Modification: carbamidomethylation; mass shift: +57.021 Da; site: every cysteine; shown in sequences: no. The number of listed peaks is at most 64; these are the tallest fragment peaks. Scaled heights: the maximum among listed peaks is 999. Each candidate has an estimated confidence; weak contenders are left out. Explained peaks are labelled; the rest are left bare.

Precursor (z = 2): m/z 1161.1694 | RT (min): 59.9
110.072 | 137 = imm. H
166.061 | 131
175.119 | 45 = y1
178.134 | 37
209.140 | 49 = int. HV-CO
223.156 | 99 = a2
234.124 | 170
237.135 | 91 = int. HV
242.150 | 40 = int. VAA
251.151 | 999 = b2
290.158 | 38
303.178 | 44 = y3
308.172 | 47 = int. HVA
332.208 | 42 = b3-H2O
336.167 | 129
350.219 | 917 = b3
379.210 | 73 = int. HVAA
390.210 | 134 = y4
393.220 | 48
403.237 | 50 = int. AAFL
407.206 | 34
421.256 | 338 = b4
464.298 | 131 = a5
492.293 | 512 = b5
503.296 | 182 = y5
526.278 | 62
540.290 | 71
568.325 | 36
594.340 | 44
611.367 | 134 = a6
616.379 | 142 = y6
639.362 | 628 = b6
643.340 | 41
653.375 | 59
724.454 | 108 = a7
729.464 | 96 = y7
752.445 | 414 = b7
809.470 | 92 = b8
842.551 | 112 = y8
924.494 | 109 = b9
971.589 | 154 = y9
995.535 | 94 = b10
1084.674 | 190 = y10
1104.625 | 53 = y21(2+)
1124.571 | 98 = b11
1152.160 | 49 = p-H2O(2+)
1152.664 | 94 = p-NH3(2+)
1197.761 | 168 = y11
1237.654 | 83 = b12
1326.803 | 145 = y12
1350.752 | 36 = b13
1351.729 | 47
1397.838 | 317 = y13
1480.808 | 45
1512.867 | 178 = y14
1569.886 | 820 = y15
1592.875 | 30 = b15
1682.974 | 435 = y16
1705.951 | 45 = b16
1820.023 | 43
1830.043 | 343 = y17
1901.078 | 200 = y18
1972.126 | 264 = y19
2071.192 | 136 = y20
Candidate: LHVAAFLGDAEIIELLILSGAR (confidence 99%)
Modified residues: none; Elemental formula: C107H177N27O30; Intensity explained: 90%; From protein: Serine/threonine-protein phosphatase 6 regulatory ankyrin repeat subunit B (ANKRD44, Q8N8A2); Residues: 45-66; Taxon: Homo sapiens; Measured neutral mass: 2320.324 Da; Order not shown by the fragments: G20-A21

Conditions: Sample species: Homo sapiens. Acquired with HCD fragmentation.